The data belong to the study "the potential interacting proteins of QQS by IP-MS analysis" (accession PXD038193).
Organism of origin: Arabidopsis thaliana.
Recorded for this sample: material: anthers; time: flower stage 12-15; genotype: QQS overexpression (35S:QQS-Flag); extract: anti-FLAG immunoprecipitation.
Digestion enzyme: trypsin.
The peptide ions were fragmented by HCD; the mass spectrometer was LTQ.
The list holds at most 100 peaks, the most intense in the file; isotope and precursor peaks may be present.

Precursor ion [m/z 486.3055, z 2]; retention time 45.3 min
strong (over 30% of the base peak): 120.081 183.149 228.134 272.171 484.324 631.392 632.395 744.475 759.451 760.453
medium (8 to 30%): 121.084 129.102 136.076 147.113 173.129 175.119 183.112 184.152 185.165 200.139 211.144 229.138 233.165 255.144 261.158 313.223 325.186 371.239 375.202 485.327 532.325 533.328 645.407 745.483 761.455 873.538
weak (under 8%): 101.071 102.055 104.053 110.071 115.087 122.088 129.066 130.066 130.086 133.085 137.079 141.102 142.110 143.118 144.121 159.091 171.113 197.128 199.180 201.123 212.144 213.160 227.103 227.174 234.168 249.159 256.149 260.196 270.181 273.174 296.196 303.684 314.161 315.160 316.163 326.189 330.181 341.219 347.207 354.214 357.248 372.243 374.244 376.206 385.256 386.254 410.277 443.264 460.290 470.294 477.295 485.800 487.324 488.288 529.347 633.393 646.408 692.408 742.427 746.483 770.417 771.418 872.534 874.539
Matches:
1) AGVLFIVPR [0.99]
Modified residues: none; Calculated mass: 970.5964 Da; Precursor mass error: +0.1 ppm; Bonds covered: 7 of 8; Residues the ladder does not order: A1-G2
Fragment matches:
101.071,a2
120.081,Imm-F
129.066,b2
175.119,y1
185.165,VL-CO internal
197.128,VP internal
200.139,a3
213.160,VL internal
228.134,b3
229.138,b3 iso1
233.165,LF-CO internal
234.168,LF-CO internal iso1
255.144,y2-NH3
256.149,y2-NH3 iso1
261.158,LF internal
270.181,GVL internal
272.171,y2
273.174,y2 iso1
313.223,a4
341.219,b4
354.214,y3-NH3
371.239,y3
372.243,y3 iso1
374.244,LFI internal
460.290,a5
477.295,prec-H2O 2+
484.324,y4
485.327,y4 iso1
488.288,b5
631.392,y5
632.395,y5 iso1
633.393,y5 iso2
744.475,y6
745.483,y6 iso1
746.483,y6 iso2